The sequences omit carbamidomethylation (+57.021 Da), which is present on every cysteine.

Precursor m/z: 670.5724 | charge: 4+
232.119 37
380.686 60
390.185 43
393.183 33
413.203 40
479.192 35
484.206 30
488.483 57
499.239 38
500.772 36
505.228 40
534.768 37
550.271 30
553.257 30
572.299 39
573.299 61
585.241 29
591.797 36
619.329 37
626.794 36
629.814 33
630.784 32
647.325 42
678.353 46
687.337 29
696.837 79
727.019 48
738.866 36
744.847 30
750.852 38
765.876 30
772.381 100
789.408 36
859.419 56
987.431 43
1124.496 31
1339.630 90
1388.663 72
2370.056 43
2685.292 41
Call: EDKEGKHEPLQPSAHHSAEPAEAGK
Confidence in the match: 60%
Assigned peaks: b4-H2O 484.206; y6 572.299; b6 687.337; y8 772.381; y9 859.419; b12 1388.663

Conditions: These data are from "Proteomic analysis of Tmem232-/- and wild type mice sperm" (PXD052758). In terms of species, the sample is from Mus musculus. Recorded for this sample: material: sperm from caudal epididymis; time: 8 weeks old; multiplexed genotypes: Tmem232 knockout and wild type. The protein sample was treated with trypsin for digestion. What were the spectra measured on? timsTOF Pro. The software merged each recognised isotope cluster into one peak at charge 1.